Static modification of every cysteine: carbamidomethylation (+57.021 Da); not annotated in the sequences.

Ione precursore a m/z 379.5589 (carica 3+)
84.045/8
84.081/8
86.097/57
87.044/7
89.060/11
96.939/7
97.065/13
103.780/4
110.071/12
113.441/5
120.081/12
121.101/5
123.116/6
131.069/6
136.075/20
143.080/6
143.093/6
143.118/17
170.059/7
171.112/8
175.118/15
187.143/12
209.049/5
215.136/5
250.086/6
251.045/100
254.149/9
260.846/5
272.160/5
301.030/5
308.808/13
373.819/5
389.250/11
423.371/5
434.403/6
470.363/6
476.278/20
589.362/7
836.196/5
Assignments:
175.118	y1
389.250	y3
476.278	y4
589.362	y5
171.112	b2
272.160	b3
254.149	b3-H2O
143.118	a2
86.097	imm. L/I
136.075	imm. Y
Peptide: AVTLYLSTLR
How sure: near certain
Modifications: none
Chemical formula: C52H89N13O15
Precursor error: -4.6 ppm
Matched intensity: 36%
Bond coverage: 6 of 9
Taxon: Nitrospira moscoviensis
Residues the ladder does not order: A1-V2, L4-Y5, T8-L9

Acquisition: Sample organism: Nitrospira moscoviensis. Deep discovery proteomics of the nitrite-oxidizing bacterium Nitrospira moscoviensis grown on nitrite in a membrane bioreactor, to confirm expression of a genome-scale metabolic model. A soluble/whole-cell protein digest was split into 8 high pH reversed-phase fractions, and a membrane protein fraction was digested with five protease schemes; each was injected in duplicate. The sample: run type: fraction series; strain: M-1; genome: NZ_CP011801.1; material: cells; medium: NOB mineral salts medium with nitrite; setting: membrane bioreactor, steady state; extract: soluble protein fraction, high pH reversed-phase fractionated; fraction: high pH fraction 6. The sample was digested using trypsin. The mass spectrometer used for acquisition was Q Exactive.